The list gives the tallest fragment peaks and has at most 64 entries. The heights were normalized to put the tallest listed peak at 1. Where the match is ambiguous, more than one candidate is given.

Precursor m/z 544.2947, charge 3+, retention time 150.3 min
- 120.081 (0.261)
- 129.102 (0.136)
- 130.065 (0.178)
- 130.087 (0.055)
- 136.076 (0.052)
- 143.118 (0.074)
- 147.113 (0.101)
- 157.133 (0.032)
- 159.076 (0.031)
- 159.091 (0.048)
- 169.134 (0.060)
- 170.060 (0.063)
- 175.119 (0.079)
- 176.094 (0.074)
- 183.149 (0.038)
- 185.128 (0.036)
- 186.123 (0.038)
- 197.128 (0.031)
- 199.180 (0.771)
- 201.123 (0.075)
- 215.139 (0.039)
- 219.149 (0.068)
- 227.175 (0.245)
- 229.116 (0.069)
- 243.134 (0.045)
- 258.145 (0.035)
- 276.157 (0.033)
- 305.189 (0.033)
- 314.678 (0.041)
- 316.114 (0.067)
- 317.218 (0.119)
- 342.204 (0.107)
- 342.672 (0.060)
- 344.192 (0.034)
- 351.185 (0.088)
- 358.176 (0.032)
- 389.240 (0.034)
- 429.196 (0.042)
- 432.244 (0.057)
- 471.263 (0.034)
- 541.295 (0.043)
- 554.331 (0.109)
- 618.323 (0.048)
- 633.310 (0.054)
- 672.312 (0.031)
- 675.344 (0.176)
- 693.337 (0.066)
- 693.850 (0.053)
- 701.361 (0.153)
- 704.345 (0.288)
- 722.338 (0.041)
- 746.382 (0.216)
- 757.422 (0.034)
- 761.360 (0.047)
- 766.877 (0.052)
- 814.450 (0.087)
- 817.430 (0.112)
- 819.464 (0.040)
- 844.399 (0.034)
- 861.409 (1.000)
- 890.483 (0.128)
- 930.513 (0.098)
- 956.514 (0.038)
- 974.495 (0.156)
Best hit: (+57.02)-TGKPLM(+15.99)IIAEDIEK
ID confidence: 0.55
Also possible: TGK(+57.02)PLM(+15.99)IIAEDIEK [0.20]; another sequence or form [0.25]
What each peak is for the leading candidate:
129.10	y1-H2O
130.09	y1-NH3
147.11	y1
159.08	b1
258.15	y2-H2O
276.16	y2
316.11	int(AED)
342.67	b6-NH3^2
344.19	b3
351.19	b6^2
358.18	int(PLM(+15.99))
389.24	y3
429.20	int(IAED)
471.26	int(PLM(+15.99)I)
554.33	b5
633.31	y5
701.36	b6
704.35	y6
814.45	b7
817.43	y7
930.51	y8

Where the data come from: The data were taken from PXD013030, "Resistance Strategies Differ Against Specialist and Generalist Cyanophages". Peptides were generated by digestion with trypsin. Mass spectrometer: Q Exactive. Fragmentation method: HCD.